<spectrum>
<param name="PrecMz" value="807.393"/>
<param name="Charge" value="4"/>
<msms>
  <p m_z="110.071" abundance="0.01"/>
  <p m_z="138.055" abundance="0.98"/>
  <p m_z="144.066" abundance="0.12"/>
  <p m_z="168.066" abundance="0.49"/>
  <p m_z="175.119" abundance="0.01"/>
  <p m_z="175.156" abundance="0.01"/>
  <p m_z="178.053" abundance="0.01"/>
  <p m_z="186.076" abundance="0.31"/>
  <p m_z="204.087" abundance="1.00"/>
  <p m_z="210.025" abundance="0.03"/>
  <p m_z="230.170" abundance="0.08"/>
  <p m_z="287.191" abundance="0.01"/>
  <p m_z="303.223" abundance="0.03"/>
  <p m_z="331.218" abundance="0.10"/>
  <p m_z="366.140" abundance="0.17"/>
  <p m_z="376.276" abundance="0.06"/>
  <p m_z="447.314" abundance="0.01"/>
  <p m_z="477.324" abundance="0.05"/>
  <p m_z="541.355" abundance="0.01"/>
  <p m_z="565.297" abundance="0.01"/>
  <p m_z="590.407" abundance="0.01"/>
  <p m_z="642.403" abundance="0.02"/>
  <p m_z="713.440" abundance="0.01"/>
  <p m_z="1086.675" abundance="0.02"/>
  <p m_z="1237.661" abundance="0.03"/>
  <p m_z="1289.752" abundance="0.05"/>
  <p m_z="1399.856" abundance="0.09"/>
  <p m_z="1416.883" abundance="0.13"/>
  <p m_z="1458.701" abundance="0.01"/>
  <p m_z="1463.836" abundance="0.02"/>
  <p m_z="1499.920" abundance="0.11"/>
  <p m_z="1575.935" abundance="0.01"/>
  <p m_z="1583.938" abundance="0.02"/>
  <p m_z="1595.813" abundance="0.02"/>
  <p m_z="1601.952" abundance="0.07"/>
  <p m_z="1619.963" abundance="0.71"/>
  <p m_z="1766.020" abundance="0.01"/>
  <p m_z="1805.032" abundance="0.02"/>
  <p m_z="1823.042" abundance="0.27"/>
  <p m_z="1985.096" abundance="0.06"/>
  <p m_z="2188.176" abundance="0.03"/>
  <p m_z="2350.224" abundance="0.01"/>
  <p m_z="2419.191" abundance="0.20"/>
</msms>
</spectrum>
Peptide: [TMT6plex]-TPLTAN[Glycan:HexNAc5Hex4Fuc1]ITK[TMT6plex]
Reliability: fairly high, 90%
Mods: a TMT 6/10/11-plex tag on the N-terminus, an N-glycan of composition HexNAc5Hex4Fuc1 on N6 and a TMT 6/10/11-plex tag on K9
Monoisotopic mass: 3225.5414 Da
Cleavages seen: 7 of 8
Precursor neutral mass: 3225.543 Da
Residues the ladder does not order: P2-L3
Identified fragments: 376.276: y1, 477.324: y2, 590.407: y3, 1086.675: y8, 331.218: b1, 541.355: b3, 642.403: b4, 713.440: b5, 287.191: y3-NH3^2+, 303.223: a1, 138.055: HexNAc fragment oxonium, 144.066: HexNAc fragment oxonium, 168.066: HexNAc-2H2O oxonium, 186.076: HexNAc-H2O oxonium, 204.087: HexNAc oxonium, 366.140: HexHexNAc oxonium, 1416.883: Y0, 1619.963: Y1, 1766.020: Y1+Fuc, 1823.042: Y2, 1985.096: Y3, 230.170: tag ion

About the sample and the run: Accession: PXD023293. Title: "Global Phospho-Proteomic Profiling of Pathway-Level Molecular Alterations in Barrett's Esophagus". Species of origin: Homo sapiens. The peptides come from proteins digested with trypsin. Instrument = Q Exactive HF-X. Processing: isotope clusters collapsed and converted to charge 1; other peaks left as measured.